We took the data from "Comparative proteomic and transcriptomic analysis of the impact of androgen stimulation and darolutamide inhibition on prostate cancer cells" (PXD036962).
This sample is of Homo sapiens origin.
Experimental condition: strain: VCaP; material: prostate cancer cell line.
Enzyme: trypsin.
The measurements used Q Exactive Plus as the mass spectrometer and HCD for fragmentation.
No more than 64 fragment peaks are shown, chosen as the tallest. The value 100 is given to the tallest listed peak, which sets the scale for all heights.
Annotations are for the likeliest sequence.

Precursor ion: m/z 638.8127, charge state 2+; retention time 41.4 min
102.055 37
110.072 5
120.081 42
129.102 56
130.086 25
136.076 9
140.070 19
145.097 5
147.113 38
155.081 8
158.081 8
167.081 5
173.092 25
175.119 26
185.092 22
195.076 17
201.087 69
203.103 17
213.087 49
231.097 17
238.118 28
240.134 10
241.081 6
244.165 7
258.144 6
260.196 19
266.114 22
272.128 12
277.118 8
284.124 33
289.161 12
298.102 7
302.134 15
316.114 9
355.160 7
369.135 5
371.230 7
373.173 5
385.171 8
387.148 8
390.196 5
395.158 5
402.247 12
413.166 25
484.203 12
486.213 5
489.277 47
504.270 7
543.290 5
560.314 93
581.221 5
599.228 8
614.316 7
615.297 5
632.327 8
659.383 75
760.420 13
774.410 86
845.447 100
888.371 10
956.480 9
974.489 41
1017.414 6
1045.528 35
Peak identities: 147.113 y1+, 260.196 y2+, 504.270 y4+, 632.327 y5+, 760.420 y6+, 241.081 b2+, 888.371 b7+, 1017.414 b8+, 129.102 y1-H2O+, 130.086 y1-NH3+, 371.230 y3-H2O+, 614.316 y5-H2O+, 615.297 y5-NH3+, 213.087 a2+, 102.055 immonium E, 120.081 immonium F
Suggested sequence: (pyro)-QEFEKQDELK (0.90)
Mods: cyclisation to pyroglutamate on the N-terminus; Mass error: +9.8 ppm; Backbone bonds with an ion: 7 of 9; Neutral mass: 1275.611 Da
Further peaks fit a co-eluting peptide: ETAEADVASLNR, 2+, precursor 638.31. Ions: 175.119 y1+, 231.097 b2+, 289.161 y2+, 302.134 b3+, 402.247 y3+, 489.277 y4+, 560.314 y5+, 659.383 y6+, 774.410 y7+, 845.447 y8+, 974.489 y9+, 1045.528 y10+